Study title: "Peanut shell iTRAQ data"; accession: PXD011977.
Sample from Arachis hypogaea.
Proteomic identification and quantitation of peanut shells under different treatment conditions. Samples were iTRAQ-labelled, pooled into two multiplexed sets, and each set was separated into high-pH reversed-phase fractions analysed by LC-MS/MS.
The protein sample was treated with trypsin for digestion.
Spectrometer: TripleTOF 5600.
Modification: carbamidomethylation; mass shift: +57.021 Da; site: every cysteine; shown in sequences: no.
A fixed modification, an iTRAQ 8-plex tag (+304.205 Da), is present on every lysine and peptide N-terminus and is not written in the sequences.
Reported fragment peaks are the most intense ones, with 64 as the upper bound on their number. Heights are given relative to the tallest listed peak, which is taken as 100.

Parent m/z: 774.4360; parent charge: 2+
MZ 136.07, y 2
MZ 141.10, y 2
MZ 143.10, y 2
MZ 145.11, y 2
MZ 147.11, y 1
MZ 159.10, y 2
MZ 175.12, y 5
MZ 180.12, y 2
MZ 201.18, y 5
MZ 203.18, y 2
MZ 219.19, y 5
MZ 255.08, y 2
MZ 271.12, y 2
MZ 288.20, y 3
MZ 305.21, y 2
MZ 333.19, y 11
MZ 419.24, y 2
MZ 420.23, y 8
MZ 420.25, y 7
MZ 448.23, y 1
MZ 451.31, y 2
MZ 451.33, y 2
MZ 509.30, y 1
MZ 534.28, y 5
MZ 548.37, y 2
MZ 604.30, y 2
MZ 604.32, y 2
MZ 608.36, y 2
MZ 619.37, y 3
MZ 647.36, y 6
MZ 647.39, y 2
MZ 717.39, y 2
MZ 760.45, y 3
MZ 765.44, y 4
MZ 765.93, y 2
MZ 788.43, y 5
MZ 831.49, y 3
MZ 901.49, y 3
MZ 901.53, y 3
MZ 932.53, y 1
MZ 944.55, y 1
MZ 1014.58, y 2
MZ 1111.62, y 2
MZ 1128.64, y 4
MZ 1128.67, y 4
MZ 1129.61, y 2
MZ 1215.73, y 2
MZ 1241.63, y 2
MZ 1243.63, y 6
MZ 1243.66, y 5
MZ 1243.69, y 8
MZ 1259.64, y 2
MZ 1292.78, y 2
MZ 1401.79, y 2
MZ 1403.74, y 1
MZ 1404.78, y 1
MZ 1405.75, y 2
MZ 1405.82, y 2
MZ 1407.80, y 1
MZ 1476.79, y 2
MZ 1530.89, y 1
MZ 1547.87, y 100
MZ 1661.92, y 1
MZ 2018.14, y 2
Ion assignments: 175.12: y1 +R, 333.19: y3 +AS, 604.30: y6 +GVD, 717.39: y7 +L, 788.43: y8 +A, 901.49: y9 +I, 1014.58: y10 +L, 1128.64: y11 +N, 420.25: b1 +D, 534.28: b2 +N, 647.36: b3 +L, 760.45: b4 +I, 831.49: b5 +A, 1111.62: y11-17, 619.37: a3, 765.44: precursor-18^2+, 765.93: precursor-17^2+, 1547.87: precursor
Call: DNLIALGVDASR [secure]
Molecular formula: C59[13C]7H114N19[15N]O22
Monoisotopic mass: 1546.8622 Da
Precursor error: -3.1 ppm
Bond coverage: 8 of 11
Precursor neutral mass: 1546.857 Da
Residues the ladder does not order: G7-D9, A10-S11